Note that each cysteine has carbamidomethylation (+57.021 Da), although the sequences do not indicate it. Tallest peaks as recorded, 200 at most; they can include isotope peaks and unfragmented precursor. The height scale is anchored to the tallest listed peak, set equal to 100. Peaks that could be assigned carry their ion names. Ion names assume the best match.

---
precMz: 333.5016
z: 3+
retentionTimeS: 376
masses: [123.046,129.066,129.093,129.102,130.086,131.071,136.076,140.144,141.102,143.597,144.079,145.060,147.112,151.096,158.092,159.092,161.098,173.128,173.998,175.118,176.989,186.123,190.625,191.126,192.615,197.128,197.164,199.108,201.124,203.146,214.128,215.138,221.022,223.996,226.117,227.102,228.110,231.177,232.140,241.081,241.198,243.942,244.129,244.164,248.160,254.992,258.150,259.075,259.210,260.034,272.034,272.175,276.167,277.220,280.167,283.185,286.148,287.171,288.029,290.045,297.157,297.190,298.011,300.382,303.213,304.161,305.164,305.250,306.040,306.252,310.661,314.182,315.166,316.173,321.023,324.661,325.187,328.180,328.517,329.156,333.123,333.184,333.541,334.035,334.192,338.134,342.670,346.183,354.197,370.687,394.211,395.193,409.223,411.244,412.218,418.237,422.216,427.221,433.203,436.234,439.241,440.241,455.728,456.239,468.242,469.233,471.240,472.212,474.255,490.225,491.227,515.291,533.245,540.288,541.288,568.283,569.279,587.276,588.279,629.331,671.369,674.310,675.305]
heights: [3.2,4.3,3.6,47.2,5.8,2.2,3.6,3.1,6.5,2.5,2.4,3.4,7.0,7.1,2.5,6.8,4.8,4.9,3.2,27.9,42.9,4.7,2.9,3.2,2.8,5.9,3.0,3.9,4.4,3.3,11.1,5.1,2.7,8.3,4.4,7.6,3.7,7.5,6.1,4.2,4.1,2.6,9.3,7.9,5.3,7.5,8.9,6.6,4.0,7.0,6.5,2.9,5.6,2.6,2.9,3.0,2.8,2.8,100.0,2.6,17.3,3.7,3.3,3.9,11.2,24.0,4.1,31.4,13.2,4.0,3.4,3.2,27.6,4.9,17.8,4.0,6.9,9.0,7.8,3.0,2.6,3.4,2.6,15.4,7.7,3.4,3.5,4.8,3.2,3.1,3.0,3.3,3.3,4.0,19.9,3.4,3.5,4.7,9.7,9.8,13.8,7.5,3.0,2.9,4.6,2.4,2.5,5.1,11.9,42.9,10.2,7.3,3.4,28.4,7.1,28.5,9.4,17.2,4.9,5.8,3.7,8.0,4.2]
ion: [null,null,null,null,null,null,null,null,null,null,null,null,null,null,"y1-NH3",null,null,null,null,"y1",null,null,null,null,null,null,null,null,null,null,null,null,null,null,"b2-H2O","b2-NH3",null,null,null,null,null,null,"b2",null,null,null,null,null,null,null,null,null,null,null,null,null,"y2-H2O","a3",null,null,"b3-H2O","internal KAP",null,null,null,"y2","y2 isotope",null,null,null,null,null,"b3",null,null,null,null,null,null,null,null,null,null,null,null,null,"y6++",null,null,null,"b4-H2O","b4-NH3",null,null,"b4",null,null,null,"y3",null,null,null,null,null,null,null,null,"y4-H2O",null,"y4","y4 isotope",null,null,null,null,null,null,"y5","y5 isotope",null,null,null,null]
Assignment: DKAPPGEER
How sure: 0.99
Also possible: none in contention
Modified residues: none; Explained intensity: 24%; Bond coverage: 7 of 8; Neutral mass: 997.483 Da; Order not shown by the fragments: D1-K2

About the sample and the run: In terms of species, the sample is from Arabidopsis thaliana. Thylakoids from rosettes solubilised with digitonin, fractions pelleted by differential centrifugation; short SDS-PAGE, in-gel trypsin digestion; C18 nanoLC 60 min gradient, Q Exactive HF data-dependent MS/MS, iRT peptides spiked. Conditions of this sample: strain: Col-0; genotype: wild type; material: thylakoid grana fraction. enzyme=trypsin. Which fragmentation method? HCD.